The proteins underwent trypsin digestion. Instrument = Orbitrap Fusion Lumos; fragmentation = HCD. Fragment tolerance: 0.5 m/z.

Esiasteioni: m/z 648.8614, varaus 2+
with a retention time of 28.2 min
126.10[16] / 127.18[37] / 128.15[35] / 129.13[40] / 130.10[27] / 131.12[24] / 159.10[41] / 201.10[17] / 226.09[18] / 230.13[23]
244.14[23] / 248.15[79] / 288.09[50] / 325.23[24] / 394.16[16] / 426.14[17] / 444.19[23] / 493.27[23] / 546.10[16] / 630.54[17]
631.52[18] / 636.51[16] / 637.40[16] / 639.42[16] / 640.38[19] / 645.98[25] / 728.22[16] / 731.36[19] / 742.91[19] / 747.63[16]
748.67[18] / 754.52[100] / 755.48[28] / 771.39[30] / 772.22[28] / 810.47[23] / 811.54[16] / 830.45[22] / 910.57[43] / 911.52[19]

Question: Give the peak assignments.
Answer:
y2 +PK	244.14
y7	754.52
y9 +GV	910.57
b2 +SA	159.10
b3 +E	288.09
b5 +VG	444.19
y1-H2O	129.13
y2-H2O	226.09
y3-H2O	325.23
y6-H2O	639.42
b5-H2O	426.14
y7 iso1	755.48
y9 iso1	911.52

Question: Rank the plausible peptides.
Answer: SAEVGVPQVSVPK
P(correct): 0.99
Close rivals: nothing close

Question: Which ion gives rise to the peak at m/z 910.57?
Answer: Identity of m/z 910.57: y9 - the last 9 residues (GVPQVSVPK), charge 1+.

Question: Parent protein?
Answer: Periaxin (Prx, O55103), residues 243 to 255.

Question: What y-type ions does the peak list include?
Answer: y2, y7 and y9.

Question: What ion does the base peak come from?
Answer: m/z 754.52 is assigned as y7, that is, the last 7 residues (PQVSVPK), charge 1+.